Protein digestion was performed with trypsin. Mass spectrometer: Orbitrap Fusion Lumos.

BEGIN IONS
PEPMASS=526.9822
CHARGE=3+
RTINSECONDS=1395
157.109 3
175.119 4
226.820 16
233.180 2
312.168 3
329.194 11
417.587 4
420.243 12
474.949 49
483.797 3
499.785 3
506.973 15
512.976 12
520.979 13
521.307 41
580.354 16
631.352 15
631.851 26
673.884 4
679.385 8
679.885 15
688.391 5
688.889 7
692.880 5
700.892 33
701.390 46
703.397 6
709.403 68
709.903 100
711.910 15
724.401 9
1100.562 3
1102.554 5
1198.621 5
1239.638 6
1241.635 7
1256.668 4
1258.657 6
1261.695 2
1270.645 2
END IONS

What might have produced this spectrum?
[TMTpro]-DK[TMTpro]NQRPGR
Assignment confidence: fairly confident
Other contenders: n/a

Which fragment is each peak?
157.109 (y1-H2O), 175.119 (y1), 312.168 (y3-NH3), 329.194 (y3), 420.243 (b1), 483.797 (b3++), 520.979 (prec-H2O+++), 521.307 (prec-NH3+++), 580.354 (y7++)

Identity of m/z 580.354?
Ion y7++ is the peak at m/z 580.354: the last 7 residues (KNQRPGR), charge 2+.

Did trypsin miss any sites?
The number of missed sites is 1: after K2.

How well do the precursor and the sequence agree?
By calculation the m/z is 526.9822, which means an error of 0.0 ppm.

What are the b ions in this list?
b1 and b3.